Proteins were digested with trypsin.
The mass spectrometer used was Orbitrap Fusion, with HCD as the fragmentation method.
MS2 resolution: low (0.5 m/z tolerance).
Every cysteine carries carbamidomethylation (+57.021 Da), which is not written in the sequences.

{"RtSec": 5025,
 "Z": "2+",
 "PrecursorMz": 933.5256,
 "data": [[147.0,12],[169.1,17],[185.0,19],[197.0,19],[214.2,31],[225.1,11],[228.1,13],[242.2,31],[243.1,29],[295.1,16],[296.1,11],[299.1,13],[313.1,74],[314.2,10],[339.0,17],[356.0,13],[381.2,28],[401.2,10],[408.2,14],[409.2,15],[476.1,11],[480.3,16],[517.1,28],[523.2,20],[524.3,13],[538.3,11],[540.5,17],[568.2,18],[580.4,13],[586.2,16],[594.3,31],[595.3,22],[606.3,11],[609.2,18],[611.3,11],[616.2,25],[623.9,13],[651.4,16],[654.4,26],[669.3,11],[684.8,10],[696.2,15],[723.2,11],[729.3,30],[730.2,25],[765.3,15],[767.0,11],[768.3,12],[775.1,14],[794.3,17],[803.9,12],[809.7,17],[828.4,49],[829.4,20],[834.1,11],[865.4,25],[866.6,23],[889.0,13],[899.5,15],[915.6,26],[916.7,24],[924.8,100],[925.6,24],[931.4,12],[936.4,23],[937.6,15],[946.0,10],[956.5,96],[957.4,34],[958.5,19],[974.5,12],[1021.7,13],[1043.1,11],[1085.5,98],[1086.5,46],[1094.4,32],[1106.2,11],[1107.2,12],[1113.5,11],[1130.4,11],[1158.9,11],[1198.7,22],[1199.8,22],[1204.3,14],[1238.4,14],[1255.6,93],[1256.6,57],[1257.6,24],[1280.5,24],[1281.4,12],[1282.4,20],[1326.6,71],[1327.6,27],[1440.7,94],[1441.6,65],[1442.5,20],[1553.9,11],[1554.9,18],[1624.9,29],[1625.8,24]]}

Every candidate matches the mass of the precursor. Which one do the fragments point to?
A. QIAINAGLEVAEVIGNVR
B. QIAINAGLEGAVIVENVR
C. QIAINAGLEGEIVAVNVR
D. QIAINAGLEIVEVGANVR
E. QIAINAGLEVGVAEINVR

B, that is, QIAINAGLEGAVIVENVR.

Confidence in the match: 99%
Ions assigned: 517.1 is y_4; 616.2 is y_5 +V; 729.3 is y_6 +I; 828.4 is y_7 +V; 899.5 is y_8 +A; 956.5 is y_9 +G; 1085.5 is y_10 +E; 1198.7 is y_11 +L; 1255.6 is y_12 +G; 1326.6 is y_13 +A; 1440.7 is y_14 +N; 1553.9 is y_15 +I; 1624.9 is y_16 +A; 242.2 is b_2 +QI; 313.1 is b_3 +A; 611.3 is b_6 +INA; 295.1 is b_3-H2O; 408.2 is b_4-H2O; 409.2 is b_4-NH3; 523.2 is b_5-NH3; 594.3 is b_6-NH3; 214.2 is a_2; 924.8 is p-H2O^2+; 829.4 is y_7 M+1; 957.4 is y_9 M+1; 1086.5 is y_10 M+1; 1256.6 is y_12 M+1; 1327.6 is y_13 M+1; 1441.6 is y_14 M+1; 1625.8 is y_16 M+1